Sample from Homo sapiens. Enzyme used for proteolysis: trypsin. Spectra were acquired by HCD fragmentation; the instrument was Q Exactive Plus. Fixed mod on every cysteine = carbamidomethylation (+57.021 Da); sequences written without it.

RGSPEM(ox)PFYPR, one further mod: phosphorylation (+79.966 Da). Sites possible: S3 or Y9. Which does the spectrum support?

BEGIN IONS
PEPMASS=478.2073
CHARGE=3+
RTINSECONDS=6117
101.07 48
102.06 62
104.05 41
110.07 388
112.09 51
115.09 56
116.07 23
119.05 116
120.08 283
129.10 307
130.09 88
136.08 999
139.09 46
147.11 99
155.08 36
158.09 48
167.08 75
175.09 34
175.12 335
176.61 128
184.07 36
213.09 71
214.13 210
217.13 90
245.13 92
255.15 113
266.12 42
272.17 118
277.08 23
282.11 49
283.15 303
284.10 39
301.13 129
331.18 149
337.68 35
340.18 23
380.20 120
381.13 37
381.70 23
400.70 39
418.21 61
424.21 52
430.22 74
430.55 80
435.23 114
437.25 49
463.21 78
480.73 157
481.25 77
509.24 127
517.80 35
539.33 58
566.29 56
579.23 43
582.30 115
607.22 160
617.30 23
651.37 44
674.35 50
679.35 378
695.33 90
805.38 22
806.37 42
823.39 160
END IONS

The modification resides on S3; written in full, RGS(ph)PEM(ox)PFYPR. S3 accounts for y4 at 582.30, b5 at 607.22 and y5 at 679.35, which Y9 cannot do.

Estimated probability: 99%
Assignments: 136.08 is imm(Y); 679.35 is y5; 175.12 is y1; 283.15 is b3-H3PO4; 120.08 is imm(F); 214.13 is b2; 607.22 is b5; 509.24 is b5-H3PO4; 380.20 is b4-H3PO4; 272.17 is y2; 582.30 is y4; 435.23 is y3; 255.15 is y2-NH3; 245.13 is internal PF; 217.13 is internal PF-CO; 102.06 is imm(E); 418.21 is y3-NH3; 112.09 is imm(R-NH3); 158.09 is y1-NH3; 579.23 is a5; 104.05 is imm(M); 381.13 is b3; 340.18 is y5^2+; 277.08 is internal EM(ox)